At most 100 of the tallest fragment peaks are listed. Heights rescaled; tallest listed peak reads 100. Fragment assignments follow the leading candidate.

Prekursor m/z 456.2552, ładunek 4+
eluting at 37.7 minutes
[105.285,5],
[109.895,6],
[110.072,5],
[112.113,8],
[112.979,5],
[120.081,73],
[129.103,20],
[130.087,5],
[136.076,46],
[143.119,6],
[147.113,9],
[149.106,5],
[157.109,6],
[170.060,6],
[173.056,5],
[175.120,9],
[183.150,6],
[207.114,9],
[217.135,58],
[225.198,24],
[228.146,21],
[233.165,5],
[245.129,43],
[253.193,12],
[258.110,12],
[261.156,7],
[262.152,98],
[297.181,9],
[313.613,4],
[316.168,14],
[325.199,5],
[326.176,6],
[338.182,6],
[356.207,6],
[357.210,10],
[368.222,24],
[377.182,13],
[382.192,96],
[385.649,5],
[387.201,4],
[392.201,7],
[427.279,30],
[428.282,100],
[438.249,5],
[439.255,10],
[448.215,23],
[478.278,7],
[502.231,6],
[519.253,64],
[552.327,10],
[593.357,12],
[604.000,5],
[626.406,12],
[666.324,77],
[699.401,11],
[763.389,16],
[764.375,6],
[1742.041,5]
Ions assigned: 110.072 imm H | 129.103 y1-H2O | 130.087 y1-NH3 | 136.076 imm Y | 147.113 y1 | 228.146 b2 | 261.156 y2 | 325.199 b3 | 357.210 y3-NH3 | 552.327 b5 | 699.401 y6
Best hit: RAPLNYASHIPEVLNK
Estimated probability: 90%
Also possible: none
Modified residues: none
Molecular formula: C82H132N24O23
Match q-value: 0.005
Source protein: Protein SOV1, mitochondrial (SOV1, Q04748)
Neutral mass: 1820.992 Da

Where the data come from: The sample comes from Saccharomyces cerevisiae. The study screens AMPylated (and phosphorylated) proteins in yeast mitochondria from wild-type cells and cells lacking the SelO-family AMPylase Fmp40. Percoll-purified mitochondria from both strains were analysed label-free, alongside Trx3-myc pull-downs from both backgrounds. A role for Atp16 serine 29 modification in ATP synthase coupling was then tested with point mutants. The sample: material: mitochondria; genotype: wild type; method: Orbitrap Exploris 480, DDA positive mode. Cleaved with trypsin. Peptide fragmentation: HCD.